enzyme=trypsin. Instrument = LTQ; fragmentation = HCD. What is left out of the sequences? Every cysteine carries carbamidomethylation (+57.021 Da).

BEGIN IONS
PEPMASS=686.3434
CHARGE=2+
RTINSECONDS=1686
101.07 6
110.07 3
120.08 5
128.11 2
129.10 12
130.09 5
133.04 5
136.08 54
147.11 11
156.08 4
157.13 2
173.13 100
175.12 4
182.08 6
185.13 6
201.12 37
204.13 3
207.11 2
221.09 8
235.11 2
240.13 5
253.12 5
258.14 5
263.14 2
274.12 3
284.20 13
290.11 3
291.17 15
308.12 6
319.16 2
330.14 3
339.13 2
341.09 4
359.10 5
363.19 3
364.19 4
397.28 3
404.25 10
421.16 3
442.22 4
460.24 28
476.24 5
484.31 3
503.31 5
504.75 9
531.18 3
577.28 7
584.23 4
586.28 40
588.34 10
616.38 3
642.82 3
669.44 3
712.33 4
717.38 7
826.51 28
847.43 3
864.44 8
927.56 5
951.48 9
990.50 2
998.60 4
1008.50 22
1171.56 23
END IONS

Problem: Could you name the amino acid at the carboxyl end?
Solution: Lysine, K.

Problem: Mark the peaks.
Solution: 120.08: imm F; 129.10: y1-H2O; 130.09: y1-NH3; 136.08: imm Y; 147.11: y1; 173.13: a2; 201.12: b2; 207.11: int. SF-CO; 221.09: int. YG; 235.11: int. SF; 258.14: y2-H2O; 290.11: int. YGS-H2O; 308.12: int. YGS; 363.19: y3; 442.22: y4-H2O; 460.24: y4; 476.24: y8++; 504.75: y9++; 577.28: y10-H2O++; 586.28: y10++; 588.34: y5; 642.82: y11++; 717.38: y6; 864.44: y7; 951.48: y8; 1008.50: y9; 1171.56: y10

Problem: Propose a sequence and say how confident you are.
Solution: SIYGSFEKPSEK
Assignment confidence: very high

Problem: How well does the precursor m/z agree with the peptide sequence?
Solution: Theoretical m/z 686.3432; mass error +0.3 ppm.

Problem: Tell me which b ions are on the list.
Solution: b2.

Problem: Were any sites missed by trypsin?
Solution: The peptide contains none.

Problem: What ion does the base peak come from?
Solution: Assignment for m/z 173.13: a2, i.e. the first 2 residues (SI), charge 1+, minus CO.